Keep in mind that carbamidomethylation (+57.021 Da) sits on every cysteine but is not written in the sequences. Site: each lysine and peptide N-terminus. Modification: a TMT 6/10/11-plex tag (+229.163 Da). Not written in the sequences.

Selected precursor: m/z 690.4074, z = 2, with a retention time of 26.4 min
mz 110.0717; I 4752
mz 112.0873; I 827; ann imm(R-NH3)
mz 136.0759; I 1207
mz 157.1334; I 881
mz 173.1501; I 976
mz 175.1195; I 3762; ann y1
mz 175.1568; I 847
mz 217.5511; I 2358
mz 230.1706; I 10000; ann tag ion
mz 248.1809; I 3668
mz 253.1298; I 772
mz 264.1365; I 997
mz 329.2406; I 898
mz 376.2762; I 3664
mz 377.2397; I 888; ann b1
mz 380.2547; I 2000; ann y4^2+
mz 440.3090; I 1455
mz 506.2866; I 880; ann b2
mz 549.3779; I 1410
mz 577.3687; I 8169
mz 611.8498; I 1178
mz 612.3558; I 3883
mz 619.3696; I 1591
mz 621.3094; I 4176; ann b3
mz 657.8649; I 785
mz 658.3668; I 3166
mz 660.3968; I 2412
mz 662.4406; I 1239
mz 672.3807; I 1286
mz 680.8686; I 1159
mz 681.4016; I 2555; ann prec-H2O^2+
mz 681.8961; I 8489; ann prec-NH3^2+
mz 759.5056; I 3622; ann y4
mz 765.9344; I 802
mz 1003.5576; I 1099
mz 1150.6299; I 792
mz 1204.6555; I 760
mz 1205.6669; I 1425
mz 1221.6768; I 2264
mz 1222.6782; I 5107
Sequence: FEDLNKR
Estimated confidence: moderate
Observed mass: 1378.800 Da

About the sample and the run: Sample origin: Rattus norvegicus. Sample details: material: adenohypophysis; multiplexed conditions: negative control and GnRH (gonadorelin) treated. Protease used: trypsin. MS/MS on Q Exactive HF, fragmentation by HCD.